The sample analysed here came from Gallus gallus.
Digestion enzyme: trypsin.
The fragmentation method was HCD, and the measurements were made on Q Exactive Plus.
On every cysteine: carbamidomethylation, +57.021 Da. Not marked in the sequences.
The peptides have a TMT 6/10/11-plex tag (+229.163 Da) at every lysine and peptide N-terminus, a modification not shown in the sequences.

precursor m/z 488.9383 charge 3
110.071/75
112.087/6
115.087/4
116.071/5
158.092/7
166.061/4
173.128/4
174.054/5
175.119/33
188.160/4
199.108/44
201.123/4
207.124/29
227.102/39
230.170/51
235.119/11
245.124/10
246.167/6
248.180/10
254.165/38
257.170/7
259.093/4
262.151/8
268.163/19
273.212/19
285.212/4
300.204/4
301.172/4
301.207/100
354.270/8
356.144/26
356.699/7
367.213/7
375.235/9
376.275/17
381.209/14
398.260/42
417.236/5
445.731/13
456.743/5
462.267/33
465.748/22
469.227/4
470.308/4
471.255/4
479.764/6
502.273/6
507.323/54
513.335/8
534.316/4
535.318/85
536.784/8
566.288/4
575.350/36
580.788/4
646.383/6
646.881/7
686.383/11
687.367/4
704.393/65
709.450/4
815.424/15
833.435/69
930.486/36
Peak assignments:
y1 175.12
y2 262.15
y3 375.24
y4 462.27
y5 575.35
y6 704.39
y7 833.44
y8 930.49
y8^2 465.75
b1 301.21
b2 398.26
b3 535.32
b3^2 268.16
b5^2 381.21
b6^2 445.73
b7^2 502.27
y1-NH3 158.09
y2-NH3 245.12
y6-H2O 686.38
y6-NH3 687.37
y7-H2O 815.42
y8-H2O^2 456.74
b8-H2O^2 536.78
a1 273.21
a3 507.32
internal-LS-CO 173.13
internal-PE-CO 199.11
internal-LS 201.12
internal-PH-CO 207.12
internal-PE 227.10
internal-PH 235.12
internal-EE 259.09
internal-PEE 356.14
internal-PEEL 469.23
H immonium 110.07
R-NH3 immonium 112.09
whole tag 230.17
Assignment: APHPEELSLSR, almost certain, 99%
Modifications: only the fixed ones
Theoretical neutral mass: 1463.7935 Da
Intensity explained: 85%
Cleavage: one end was not made by the enzyme
Stretches of unproven order: none